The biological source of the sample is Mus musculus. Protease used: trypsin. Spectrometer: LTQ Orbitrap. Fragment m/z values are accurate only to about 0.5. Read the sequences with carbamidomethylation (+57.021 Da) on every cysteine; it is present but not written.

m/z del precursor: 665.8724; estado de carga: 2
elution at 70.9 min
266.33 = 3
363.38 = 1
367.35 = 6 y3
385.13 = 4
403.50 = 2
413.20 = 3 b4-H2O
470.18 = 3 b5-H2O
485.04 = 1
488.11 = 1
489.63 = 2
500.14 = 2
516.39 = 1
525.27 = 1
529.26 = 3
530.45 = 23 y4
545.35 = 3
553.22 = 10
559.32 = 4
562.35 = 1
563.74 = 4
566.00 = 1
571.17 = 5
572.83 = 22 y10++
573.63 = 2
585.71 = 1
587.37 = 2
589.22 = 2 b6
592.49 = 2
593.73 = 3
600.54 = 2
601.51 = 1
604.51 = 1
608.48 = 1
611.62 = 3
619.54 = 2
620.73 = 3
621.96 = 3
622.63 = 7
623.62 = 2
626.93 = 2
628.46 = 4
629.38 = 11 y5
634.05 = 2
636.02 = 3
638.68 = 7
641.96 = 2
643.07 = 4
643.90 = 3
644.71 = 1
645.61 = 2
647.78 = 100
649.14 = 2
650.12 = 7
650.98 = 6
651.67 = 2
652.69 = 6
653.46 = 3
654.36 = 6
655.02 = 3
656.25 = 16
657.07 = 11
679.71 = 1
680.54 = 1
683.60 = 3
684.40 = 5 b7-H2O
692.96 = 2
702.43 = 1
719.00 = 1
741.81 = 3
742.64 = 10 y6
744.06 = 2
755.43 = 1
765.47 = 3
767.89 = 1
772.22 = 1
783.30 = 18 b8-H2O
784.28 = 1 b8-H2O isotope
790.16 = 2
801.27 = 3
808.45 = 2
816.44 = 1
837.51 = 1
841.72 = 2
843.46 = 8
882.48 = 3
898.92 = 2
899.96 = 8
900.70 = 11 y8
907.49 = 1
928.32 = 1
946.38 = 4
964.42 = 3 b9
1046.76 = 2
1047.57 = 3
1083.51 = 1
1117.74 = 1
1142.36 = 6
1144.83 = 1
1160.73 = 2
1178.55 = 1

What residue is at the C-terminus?
The residue is lysine (K).

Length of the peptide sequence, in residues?
Its length is 12 residues.

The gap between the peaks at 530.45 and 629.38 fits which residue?
The distance between the peaks is 98.93, which fits the residue mass of valine (V), 99.07.

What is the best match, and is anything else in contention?
  EGPFGTLVYTIK(+6) 99%

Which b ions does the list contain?
b6 and b9.

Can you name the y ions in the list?
y3, y4, y5, y6, y8 and y10.

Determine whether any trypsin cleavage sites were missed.
Count: 0.

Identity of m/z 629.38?
For m/z 629.38, the assignment is y5: the last 5 residues (VYTIK), charge 1+.